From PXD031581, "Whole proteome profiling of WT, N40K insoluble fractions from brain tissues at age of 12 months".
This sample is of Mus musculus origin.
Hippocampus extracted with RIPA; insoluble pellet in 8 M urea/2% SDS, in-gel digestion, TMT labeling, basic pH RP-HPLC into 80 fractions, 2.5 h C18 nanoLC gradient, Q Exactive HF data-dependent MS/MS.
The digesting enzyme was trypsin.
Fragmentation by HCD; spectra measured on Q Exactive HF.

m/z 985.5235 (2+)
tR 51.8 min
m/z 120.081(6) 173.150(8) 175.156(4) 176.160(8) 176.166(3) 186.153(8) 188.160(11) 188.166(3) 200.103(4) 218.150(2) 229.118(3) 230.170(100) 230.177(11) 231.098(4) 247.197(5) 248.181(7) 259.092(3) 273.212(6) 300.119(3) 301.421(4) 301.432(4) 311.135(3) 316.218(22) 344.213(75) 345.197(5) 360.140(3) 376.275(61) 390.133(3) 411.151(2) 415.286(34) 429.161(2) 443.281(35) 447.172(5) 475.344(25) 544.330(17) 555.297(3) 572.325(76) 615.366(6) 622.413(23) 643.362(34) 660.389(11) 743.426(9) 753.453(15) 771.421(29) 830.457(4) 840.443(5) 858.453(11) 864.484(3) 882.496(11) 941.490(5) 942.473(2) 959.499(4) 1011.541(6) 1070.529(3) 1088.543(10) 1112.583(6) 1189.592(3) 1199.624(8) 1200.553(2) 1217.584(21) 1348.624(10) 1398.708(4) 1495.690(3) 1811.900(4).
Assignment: [TMT6plex]-NVEAQSTEEMFVK[TMT6plex]
Reliability: 99%
Mods: a TMT 6/10/11-plex tag on the N-terminus and a TMT 6/10/11-plex tag on K13; Calculated monoisotopic mass: 1969.0232 Da; Error: +4.7 ppm; Share of listed intensity explained: 86%; Cleavages seen: 12 of 12; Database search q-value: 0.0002; From protein: Leukocyte surface antigen CD47 (Cd47, Q61735); Protein positions: 45-57; Observed mass: 1969.032 Da; Stretches of unproven order: none
Identified fragments: 120.081 -> F immonium; 200.103 -> internal AQ; 229.118 -> internal VE; 230.170 -> whole tag; 231.098 -> internal TE; 259.092 -> internal EE; 316.218 -> a1; 344.213 -> b1; 360.140 -> internal TEE; 376.275 -> y1; 390.133 -> internal EEM; 415.286 -> a2; 443.281 -> b2; 447.172 -> internal STEE; 475.344 -> y2; 544.330 -> a3; 555.297 -> b3-NH3; 572.325 -> b3; 615.366 -> a4; 622.413 -> y3; 643.362 -> b4; 743.426 -> a5; 753.453 -> y4; 771.421 -> b5; 830.457 -> a6; 840.443 -> b6-H2O; 858.453 -> b6; 864.484 -> y5-H2O; 882.496 -> y5; 941.490 -> b7-H2O; 942.473 -> b7-NH3; 959.499 -> b7; 1011.541 -> y6; 1070.529 -> b8-H2O; 1088.543 -> b8; 1112.583 -> y7; 1189.592 -> a9; 1199.624 -> y8; 1200.553 -> b9-NH3; 1217.584 -> b9; 1348.624 -> b10; 1398.708 -> y10; 1495.690 -> b11